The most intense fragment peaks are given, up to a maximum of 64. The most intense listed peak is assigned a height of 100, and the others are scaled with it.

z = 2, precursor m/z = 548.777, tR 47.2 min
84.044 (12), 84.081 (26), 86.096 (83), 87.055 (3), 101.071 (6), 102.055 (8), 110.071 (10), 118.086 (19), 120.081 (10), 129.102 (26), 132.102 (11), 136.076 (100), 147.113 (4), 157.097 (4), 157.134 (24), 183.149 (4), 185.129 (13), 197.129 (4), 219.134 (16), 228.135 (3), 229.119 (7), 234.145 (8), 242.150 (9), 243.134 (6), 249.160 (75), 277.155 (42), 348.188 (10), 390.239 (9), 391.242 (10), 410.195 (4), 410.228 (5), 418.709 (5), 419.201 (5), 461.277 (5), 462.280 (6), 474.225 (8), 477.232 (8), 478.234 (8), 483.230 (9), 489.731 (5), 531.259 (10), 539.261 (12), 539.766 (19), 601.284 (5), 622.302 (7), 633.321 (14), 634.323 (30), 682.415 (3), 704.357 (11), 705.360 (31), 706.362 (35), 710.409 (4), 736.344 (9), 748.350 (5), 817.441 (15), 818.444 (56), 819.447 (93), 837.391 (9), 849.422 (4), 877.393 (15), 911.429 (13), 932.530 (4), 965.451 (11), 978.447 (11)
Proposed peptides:
1. KLCNYNTQL (confidence 0.95)
Modifications: none
Chemical formula: C47H77N13O15S
Theoretical neutral mass: 1095.5383 Da
Matched intensity: 32%
Bonds covered: 4 of 8
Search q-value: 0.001
Organism: Homo sapiens
Precursor neutral mass: 1095.539 Da
Order taken from the database: K1-Y5
Fragment assignments: 132.102 (y1), 622.302 (b5), 736.344 (b6), 837.391 (b7), 419.201 (b7^2+), 965.451 (b8), 483.230 (b8^2+), 242.150 (y2-18), 243.134 (y2-17), 410.195 (b7-18^2+), 474.225 (b8-18^2+), 539.766 (p-18^2+), 84.044 (imm. Q-17), 84.081 (imm. K-17), 86.096 (imm. L/I), 87.055 (imm. N), 101.071 (imm. Q), 136.076 (imm. Y)

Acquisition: Sample source (organism): Homo sapiens. Experimental condition: run type: fraction series; strain: SK-N-MC expressing HLA-A*02:01; material: cells; health: Ewing sarcoma; treatment: interferon gamma; dose: 100 IU/mL; time: 24 h; extract: HLA class I peptides (bb7.2 immunoprecipitation); fraction: 6. No enzymatic digestion preceded the measurement of these peptides. Mass spectrometer Orbitrap Fusion, fragmentation HCD.